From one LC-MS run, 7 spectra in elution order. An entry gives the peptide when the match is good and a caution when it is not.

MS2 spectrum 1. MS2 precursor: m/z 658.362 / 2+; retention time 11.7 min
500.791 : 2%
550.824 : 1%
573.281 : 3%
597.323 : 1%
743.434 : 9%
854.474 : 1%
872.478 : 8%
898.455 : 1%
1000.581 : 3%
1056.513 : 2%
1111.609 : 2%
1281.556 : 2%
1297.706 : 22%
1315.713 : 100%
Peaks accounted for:
  743.434 y7
  872.478 y8
  1000.581 y9
  500.791 y9++
  898.455 b8
  854.474 y8-H2O
  1315.713 parent
Proposed peptide: ESVKEPVQ[Deamidated]TGLK
Match confidence: good
Chemical formula: C57H98N14O21; Protein's organism: Phytophthora nicotianae; Residues whose order the peaks leave open: E1-V3, P6-Q8, T9-K12

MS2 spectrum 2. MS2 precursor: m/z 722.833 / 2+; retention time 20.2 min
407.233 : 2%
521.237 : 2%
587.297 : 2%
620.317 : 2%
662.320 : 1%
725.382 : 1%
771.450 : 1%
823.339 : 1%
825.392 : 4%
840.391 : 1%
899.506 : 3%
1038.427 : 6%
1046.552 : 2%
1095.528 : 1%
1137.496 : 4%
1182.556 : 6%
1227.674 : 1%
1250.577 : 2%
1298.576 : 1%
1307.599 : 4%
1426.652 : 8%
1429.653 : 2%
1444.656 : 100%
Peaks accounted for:
  823.339 y6
  1038.427 y8
  1137.496 y9
  1250.577 y10
  1307.599 y11
  1444.656 parent
Proposed peptide: HGIVTNWDDMEK
Match confidence: good
Chemical formula: C62H93N17O21S; Termini: one end was not made by the enzyme; Residues whose order the peaks leave open: T5-N6, W7-K12

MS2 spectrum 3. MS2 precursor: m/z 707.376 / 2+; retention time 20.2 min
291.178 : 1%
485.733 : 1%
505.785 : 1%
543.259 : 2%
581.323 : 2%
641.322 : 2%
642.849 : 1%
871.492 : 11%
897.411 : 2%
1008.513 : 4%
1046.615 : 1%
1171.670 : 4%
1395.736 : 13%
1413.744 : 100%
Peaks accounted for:
  871.492 y8
  642.849 y11++
  543.259 b4
  897.411 b7
  1413.744 parent
Proposed peptide: Q[Deamidated]LYHPEQIISGK
Match confidence: fair

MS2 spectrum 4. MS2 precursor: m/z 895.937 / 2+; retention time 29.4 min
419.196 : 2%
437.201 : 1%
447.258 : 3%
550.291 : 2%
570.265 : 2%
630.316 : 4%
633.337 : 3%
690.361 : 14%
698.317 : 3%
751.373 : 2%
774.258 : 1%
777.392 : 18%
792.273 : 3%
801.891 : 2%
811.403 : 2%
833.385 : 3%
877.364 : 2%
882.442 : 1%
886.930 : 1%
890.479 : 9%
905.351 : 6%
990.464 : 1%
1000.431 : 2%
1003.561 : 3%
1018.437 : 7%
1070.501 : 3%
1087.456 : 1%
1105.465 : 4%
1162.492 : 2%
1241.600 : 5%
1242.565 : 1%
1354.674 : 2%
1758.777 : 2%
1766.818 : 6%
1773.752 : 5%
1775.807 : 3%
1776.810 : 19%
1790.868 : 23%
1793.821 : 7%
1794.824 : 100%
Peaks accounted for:
  570.265 y4
  698.317 y5
  811.403 y6
  882.442 y7
  1070.501 y9
  1241.600 y11
  1354.674 y12
  751.373 y13++
  801.891 y14++
  437.201 b4
  550.291 b5
  419.196 b4-H2O
  886.930 parent-H2O++
  1790.868 parent
Proposed peptide: STTFIGNSTAIQEM[Oxidation]FK
Match confidence: good
Chemical formula: C78H123N19O27S; Termini: one end was not made by the enzyme; Residues whose order the peaks leave open: S1-T2, G6-N7, S8-T9, E13-K16

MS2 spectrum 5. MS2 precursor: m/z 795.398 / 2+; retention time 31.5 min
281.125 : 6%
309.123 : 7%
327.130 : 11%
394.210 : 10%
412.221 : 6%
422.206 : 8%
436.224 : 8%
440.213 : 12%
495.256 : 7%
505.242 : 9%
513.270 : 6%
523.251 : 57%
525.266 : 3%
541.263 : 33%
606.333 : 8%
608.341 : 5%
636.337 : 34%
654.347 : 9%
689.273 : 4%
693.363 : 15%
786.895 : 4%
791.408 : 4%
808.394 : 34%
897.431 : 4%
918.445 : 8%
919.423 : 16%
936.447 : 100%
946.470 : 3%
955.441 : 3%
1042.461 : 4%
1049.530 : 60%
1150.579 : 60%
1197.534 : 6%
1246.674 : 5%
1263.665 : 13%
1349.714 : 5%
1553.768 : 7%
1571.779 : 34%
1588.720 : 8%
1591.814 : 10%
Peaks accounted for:
  436.224 y4
  606.333 y6
  693.363 y7
  808.394 y8
  936.447 y9
  1049.530 y10
  525.266 y10++
  1150.579 y11
  1263.665 y12
  327.130 b4
  440.213 b5
  541.263 b6
  654.347 b7
  897.431 b9
  918.445 y9-H2O
  919.423 y9-NH3
  309.123 b4-H2O
  422.206 b5-H2O
  523.251 b6-H2O
  636.337 b7-H2O
  412.221 a5
  513.270 a6
Proposed peptide: AN[Ammonia-loss]GTLTIQDSGIGMTK
Match confidence: fair

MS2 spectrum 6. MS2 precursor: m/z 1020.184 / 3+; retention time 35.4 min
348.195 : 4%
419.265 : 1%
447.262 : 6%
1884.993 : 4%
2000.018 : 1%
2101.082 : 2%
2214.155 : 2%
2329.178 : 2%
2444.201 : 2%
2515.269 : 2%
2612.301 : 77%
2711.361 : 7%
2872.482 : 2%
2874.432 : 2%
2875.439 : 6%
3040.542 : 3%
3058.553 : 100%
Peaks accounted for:
  1884.993 y18
  2000.018 y19
  2101.082 y20
  2214.155 y21
  2329.178 y22
  2444.201 y23
  2515.269 y24
  2612.301 y25
  2711.361 y26
  2874.432 y27
  348.195 b3
  447.262 b4
  419.265 a4
  3058.553 parent
Proposed peptide: AIYVPADDLTDPAPATTFSHLDATTVLSR
Match confidence: good
Chemical formula: C136H212N34O46; Termini: one end was not made by the enzyme; Residues whose order the peaks leave open: A1-I2, P12-R29

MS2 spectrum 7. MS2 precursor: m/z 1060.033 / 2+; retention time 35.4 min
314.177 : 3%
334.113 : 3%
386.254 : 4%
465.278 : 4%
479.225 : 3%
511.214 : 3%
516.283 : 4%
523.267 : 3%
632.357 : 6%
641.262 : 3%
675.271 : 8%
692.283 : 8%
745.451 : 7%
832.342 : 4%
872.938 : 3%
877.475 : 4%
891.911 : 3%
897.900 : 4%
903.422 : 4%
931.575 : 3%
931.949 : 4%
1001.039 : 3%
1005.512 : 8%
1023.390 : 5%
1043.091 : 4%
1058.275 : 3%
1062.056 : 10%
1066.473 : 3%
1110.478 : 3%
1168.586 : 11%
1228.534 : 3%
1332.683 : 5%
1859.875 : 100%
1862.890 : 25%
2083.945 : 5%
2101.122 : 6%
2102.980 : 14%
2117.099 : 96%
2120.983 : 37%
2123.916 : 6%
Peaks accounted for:
  632.357 y6
  745.451 y7
  1005.512 y9
  1168.586 y10
  1859.875 y16
Proposed peptide: TREGNDLYYEMIESGVIK isolated at M+2
Match confidence: speculative
Lower-ranked matches: HTSSDQASYARRVLGDEVK (speculative)

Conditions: Sample from Phytophthora nicotianae. Sample conditions: material: zoospore flagella membrane fraction; time: zoospore stage; medium: V8 liquid medium, then 2% water agar for 7 days, zoospores released in water; extract: membrane-enriched (Mem-PER), SDS-PAGE gel band in-gel tryptic digest. Protein cleavage by trypsin. Analysis was carried out on timsTOF Pro.